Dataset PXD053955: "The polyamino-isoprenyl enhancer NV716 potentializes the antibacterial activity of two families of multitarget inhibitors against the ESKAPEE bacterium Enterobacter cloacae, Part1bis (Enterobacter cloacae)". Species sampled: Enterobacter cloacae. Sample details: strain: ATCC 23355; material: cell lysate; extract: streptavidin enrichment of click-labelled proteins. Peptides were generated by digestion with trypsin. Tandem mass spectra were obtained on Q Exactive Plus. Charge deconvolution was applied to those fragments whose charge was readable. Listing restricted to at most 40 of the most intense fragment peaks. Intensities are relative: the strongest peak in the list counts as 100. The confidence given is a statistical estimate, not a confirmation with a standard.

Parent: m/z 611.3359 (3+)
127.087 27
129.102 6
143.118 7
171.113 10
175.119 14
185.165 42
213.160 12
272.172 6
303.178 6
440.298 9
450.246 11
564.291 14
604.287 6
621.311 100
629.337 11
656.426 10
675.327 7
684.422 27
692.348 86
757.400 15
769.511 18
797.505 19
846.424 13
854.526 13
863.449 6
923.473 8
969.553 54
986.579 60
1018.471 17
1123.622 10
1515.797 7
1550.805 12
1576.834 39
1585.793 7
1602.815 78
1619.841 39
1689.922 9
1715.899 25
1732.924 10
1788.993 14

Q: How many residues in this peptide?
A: 16 residues long.

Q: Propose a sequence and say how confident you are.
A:
#1 VIARPFIGDK[Carbamyl]AGNFQR	highly likely

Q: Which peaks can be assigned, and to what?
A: 175.119: y1, 303.178: y2, 450.246: y3, 564.291: y4, 621.311: y5, 692.348: y6, 863.449: y7, 1619.841: y14, 1732.924: y15, 213.160: b2, 440.298: b4, 684.422: b6, 797.505: b7, 854.526: b8, 969.553: b9, 604.287: y5-NH3, 675.327: y6-NH3, 846.424: y7-NH3, 1018.471: y9-NH3, 1602.815: y14-NH3, 1715.899: y15-NH3, 1123.622: b10-NH3, 185.165: a2, 656.426: a6, 769.511: a7, 143.118: IG-CO internal, 171.113: IG internal

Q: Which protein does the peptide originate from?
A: Phosphopentomutase (deoB, A0AAW6S8W1), residues 211 to 226.

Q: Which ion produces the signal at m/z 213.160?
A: The ion b2 accounts for m/z 213.160: the first 2 residues (VI), charge 1+.